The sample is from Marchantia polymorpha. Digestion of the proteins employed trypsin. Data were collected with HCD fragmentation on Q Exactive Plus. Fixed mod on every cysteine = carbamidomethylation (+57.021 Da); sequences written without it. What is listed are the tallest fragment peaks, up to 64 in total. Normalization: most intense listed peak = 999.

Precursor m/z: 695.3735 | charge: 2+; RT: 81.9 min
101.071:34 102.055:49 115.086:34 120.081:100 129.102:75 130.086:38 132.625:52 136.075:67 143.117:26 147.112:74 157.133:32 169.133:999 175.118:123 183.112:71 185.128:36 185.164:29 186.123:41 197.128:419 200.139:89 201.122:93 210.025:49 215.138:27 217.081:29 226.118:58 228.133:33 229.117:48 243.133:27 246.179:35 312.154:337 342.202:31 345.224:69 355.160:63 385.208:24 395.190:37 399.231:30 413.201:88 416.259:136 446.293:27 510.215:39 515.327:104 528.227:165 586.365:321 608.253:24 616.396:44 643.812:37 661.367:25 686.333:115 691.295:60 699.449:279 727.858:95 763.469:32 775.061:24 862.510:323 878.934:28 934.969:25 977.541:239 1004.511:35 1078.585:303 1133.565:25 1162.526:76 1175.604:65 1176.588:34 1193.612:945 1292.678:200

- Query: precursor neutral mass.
  Applying (m/z − 1.00728) × 2 yields 1388.732 Da.

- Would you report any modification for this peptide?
  Negative.

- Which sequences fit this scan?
  PVDTDYLAVAGLR
Match probability: 99%

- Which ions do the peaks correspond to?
  imm Y (136.075), int LA-CO (157.133), a2 (169.133), y1 (175.118), int LA (185.128), b2 (197.128), int DT (217.081), int VAG (228.133), b3 (312.154), y3 (345.224), a4 (385.208), b4-H2O (395.190), y4-NH3 (399.231), b4 (413.201), y4 (416.259), b5-H2O (510.215), y5 (515.327), b5 (528.227), y6 (586.365), b6 (691.295), y7 (699.449), y8 (862.510), y9 (977.541), y10 (1078.585), y11-H2O (1175.604), y11-NH3 (1176.588), y11 (1193.612), y12 (1292.678)

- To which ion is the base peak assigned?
  m/z 169.133 is due to a2, that is, the first 2 residues (PV), charge 1+, minus CO.

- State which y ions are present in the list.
  y1, y3, y4, y5, y6, y7, y8, y9, y10, y11 and y12.